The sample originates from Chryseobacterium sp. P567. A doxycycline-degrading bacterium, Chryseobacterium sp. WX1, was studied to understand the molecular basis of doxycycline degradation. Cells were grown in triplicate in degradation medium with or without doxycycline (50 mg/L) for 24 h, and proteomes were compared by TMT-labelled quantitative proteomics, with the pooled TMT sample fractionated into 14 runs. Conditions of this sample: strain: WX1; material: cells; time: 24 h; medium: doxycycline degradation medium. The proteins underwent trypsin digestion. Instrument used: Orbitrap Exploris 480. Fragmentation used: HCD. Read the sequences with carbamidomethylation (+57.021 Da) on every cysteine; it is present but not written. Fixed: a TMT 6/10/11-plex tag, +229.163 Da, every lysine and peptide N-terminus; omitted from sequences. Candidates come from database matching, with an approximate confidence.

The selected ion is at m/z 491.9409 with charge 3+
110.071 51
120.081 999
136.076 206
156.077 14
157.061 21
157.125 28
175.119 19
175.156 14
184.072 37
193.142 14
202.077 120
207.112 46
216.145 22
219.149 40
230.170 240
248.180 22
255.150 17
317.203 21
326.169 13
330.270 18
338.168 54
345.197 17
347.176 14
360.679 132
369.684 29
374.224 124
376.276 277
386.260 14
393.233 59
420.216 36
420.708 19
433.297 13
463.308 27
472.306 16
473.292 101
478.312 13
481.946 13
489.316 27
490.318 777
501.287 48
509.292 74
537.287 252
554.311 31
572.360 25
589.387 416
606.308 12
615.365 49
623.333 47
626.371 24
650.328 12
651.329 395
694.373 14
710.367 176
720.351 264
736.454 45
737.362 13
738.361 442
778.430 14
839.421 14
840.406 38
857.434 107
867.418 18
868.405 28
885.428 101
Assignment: SGYNSFVNK (0.99)
Modified residues: only the fixed ones
Formula: C61[13C]8H106N14[15N]2O19
Monoisotopic mass: 1472.8029 Da
Mass error: -1.4 ppm
Matched intensity: 81%
Backbone bonds with an ion: 8 of 8
Protein: LemA family protein (EU348_13980, A0A411DPE2)
Precursor neutral mass: 1472.801 Da
Peak assignments:
y1 376.276
y2 490.318
y3 589.387
y4 736.454
b1 317.203
b2 374.224
b3 537.287
b4 651.329
b5 738.361
b6 885.428
y2-H2O 472.306
y2-NH3 473.292
y3-NH3 572.360
b5-H2O 720.351
b6-H2O 867.418
b6-NH3 868.405
a3 509.292
a4 623.333
a5 710.367
a6 857.434
immonium F 120.081
immonium Y 136.076
tag ion 230.170